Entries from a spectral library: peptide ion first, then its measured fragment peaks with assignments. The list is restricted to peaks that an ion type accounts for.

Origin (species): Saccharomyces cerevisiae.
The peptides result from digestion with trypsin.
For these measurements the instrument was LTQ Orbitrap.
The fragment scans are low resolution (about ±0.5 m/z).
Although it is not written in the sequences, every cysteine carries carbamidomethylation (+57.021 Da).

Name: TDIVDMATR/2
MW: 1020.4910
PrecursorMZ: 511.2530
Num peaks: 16
217.1 19 b2+
276.2 9 y2+
330.2 24 b3+
347.3 14 y3+
403.4 12 y7++
411.2 5 b4-H2O+
429.2 19 b4+
478.3 14 y4+
502.5 69 parent-H2O++
544.2 7 b5+
593.3 81 y5+
594.3 7 y5+ 13C
692.4 100 y6+
693.4 6 y6+ 13C
746.3 6 b7+
805.4 69 y7+
P(correct): 0.99